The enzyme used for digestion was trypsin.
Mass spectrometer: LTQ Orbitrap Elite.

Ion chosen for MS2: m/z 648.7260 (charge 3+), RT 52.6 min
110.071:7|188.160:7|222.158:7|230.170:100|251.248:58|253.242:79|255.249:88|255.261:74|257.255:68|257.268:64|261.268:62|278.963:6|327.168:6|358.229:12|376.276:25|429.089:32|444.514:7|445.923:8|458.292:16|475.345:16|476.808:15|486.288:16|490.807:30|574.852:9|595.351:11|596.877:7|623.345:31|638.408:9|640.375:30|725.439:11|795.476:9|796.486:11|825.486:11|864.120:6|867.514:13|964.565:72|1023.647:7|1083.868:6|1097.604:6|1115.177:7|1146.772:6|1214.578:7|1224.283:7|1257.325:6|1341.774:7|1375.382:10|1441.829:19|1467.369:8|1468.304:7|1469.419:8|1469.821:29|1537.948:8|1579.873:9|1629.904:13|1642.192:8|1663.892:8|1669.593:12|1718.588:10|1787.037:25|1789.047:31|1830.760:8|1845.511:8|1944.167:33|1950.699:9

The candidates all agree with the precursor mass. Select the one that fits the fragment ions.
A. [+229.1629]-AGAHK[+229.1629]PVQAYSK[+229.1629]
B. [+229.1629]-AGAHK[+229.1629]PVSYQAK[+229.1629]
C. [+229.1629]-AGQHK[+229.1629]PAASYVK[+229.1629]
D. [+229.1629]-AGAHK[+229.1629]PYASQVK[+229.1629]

Best fit: C
Matched b and y ions: 2 for A, 2 for B, 12 for C and 5 for D.

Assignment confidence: 0.99
Labelled peaks:
  110.07 imm. H
  230.17 intact tag
  327.17 PAAS internal
  358.23 b2
  376.28 y1
  458.29 a3
  475.35 y2
  486.29 b3
  490.81 b5^2
  574.85 b7^2
  595.35 a4
  623.35 b4
  638.41 y3
  725.44 y4
  867.51 y6
  964.57 y7
  1441.83 a10
  1469.82 b10
  1944.17 parent